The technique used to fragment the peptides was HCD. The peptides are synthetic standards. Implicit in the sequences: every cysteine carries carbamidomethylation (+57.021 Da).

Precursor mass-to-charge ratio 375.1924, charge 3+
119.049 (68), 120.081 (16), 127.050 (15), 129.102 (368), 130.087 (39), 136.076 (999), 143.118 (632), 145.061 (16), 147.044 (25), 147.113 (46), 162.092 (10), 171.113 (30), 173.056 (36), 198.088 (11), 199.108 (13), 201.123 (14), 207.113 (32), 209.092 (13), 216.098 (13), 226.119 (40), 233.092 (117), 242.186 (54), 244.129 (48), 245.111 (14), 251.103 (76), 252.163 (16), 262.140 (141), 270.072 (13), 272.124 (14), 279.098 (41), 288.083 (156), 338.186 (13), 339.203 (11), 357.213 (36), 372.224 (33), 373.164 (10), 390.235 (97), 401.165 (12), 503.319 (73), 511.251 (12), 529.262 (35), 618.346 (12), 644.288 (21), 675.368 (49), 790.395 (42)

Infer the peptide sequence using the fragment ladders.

Precursor record: m/z 375.1924 | charge 3+ | neutral mass 1122.555 Da.

Series: y; read from: C-terminus; start: water plus a proton (19.018):
y1 147.113: +128.095 = K
y2 262.140: +115.027 = D
y3 390.235: +128.095 = K
y4 503.319: +113.084 = L/I
y5 618.346: +115.027 = D
y6 675.368: +57.022 = G
y7 790.395: +115.027 = D
MH+ minus the last y ion: 333.17 = perhaps F + W (order unknown)

Result: <333.17>DGDLKDK, incomplete where a mass is shown. Any L could be I.

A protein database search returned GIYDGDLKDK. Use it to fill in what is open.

Gap 333.17 -> GIY (333.169)
Calculated mass 1122.556 Da; observed 1122.555 Da.

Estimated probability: 99%
Fragment ions:
129.102,y1-H2O
130.087,y1-NH3
136.076,Imm-Y
143.118,a2
145.061,int. DG-CO
147.113,y1
171.113,b2
173.056,int. DG
242.186,int. LK
244.129,y2-H2O
245.111,y2-NH3
251.103,int. YD-CO
252.163,y4^2
262.140,y2
279.098,int. YD
288.083,int. DGD
338.186,y6^2
357.213,int. DLK
372.224,y3-H2O
390.235,y3
401.165,int. DGDL
503.319,y4
618.346,y5
675.368,y6
790.395,y7